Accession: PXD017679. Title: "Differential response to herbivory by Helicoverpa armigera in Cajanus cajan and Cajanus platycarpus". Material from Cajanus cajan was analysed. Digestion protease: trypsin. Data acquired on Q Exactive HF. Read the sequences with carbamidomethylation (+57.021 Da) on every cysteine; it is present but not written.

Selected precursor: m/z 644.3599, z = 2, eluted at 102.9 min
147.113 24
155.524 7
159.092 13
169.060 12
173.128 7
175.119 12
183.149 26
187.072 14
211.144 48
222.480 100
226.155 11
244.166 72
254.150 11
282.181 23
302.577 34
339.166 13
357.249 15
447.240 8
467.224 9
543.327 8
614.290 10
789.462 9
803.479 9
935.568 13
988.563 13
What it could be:
1. EGIGQFLWLPK: high
Modifications: none
Formula: C63H94N14O15
Theoretical neutral mass: 1286.7023 Da
Error: +2.3 ppm
Intensity explained: 59%
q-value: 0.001
Residues the ladder does not order: E1-G2, G4-Q5, F6-L7
Interpreted peaks: 147.113 is y(1)+; 244.166 is y(2)+; 357.249 is y(3)+; 543.327 is y(4)+; 803.479 is y(6)+; 988.563 is y(8)+; 187.072 is b(2)+; 226.155 is y(2)-H2O+; 169.060 is b(2)-H2O+; 339.166 is b(4)-H2O+; 467.224 is b(5)-H2O+; 614.290 is b(6)-H2O+; 183.149 is int(LP-CO); 211.144 is int(LP); 447.240 is int(FLW); 159.092 is imm. W